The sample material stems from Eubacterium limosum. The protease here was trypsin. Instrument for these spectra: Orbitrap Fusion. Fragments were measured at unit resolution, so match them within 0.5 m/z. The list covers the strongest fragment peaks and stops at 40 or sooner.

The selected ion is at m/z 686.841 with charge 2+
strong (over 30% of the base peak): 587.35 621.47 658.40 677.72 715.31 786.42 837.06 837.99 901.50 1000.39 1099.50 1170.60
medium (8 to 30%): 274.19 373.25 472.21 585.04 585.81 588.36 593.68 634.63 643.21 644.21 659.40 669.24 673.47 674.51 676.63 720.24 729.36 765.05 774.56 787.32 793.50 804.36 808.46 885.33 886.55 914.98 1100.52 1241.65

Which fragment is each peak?
b7+: 715.31
y7+: 658.40
y9+: 786.42
p-H2O++: 677.72
y6+: 587.35
b11+: 1099.50
y10+: 901.50
b12+: 1170.60
b10+: 1000.39
b11+ M+1: 1100.52
b4+: 472.21
y9+ M+1: 787.32
y6+ M+1: 588.36
y3+: 274.19
y7+ M+1: 659.40
y4+: 373.25
b13+: 1241.65
y8+: 729.36

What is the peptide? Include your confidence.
{"GDWLDGAADVVAAL": "99%"}